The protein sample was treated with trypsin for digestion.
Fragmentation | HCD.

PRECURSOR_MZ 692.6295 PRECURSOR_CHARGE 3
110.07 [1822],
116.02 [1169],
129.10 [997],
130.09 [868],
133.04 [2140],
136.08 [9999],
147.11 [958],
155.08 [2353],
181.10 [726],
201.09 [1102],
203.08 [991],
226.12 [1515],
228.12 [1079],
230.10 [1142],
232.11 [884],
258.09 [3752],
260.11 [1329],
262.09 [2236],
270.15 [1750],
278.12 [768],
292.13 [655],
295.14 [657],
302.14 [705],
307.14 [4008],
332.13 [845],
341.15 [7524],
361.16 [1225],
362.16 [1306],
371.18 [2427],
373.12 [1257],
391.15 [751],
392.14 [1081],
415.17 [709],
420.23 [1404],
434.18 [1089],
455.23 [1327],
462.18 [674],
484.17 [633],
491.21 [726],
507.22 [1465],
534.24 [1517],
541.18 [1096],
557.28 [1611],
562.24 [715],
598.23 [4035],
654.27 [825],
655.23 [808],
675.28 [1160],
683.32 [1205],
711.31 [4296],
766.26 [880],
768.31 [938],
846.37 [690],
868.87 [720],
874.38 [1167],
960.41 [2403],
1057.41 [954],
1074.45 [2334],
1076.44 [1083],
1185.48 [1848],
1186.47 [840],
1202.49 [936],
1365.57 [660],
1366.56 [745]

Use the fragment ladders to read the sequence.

Precursor neutral mass is 2074.867 Da (m/z 692.6295, charge state 3+).

In the y series, reading runs from the C-terminus and begins at water plus a proton (19.018):
y1 147.11: +128.09 = K
y2 307.14: +160.03 = C(+57.02)
y3 420.23: +113.09 = L/I
y4 557.28: +137.05 = H
y6 846.37: +289.09 = a gap, perhaps C(+57.02) + E
y? 960.41: +114.04 = perhaps N, or G + G
y? 1074.45: +114.04 = N
y? 1202.49: +128.04 = Q
y? 1365.57: +163.08 = Y
Subtract the last y ion from the whole peptide (MH+): 710.30 = residues left unassigned

b ions in order from the N-terminus, measured from a proton (1.007):
b2 155.08: +154.07 = a gap, perhaps G + P
b3 226.12: +71.04 = A
b4 341.15: +115.03 = D
b6 598.23: +257.08 = a gap, perhaps C(+57.02) + P
b7 711.31: +113.08 = L/I
b8 874.38: +163.07 = Y

Putting the steps together: <gap 154.07>AD<gap 257.08>LYQN<gap 114.04><gap 289.09>HLC(+57.02)K. This is not a full sequence. L is written for L/I.

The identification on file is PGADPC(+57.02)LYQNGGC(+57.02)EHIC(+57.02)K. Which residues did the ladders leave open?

The gap of 154.07 is PG, calculated 154.074.
The gap of 257.08 is PC(+57.02), calculated 257.083.
The gap of 114.04 is GG, calculated 114.043.
The gap of 289.09 is C(+57.02)E, calculated 289.073.
The peptide's calculated mass is 2074.866 Da.

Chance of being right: 0.99
Fragment ions: 147.11 y1, 307.14 y2, 420.23 y3, 557.28 y4, 846.37 y6, 960.41 y8, 1074.45 y9, 1202.49 y10, 1365.57 y11, 155.08 b2, 226.12 b3, 341.15 b4, 598.23 b6, 711.31 b7, 874.38 b8, 129.10 y1-H2O, 130.09 y1-NH3, 415.17 y6-NH3++, 1057.41 y9-NH3, 1185.48 y10-NH3, 683.32 a7, 230.10 int. PC(+57.02)-CO, 258.09 int. PC(+57.02), 292.13 int. YQ, 371.18 int. PC(+57.02)L, 373.12 int. DPC(+57.02), 534.24 int. PC(+57.02)LY, 110.07 imm. H, 133.04 imm. C(cam), 136.08 imm. Y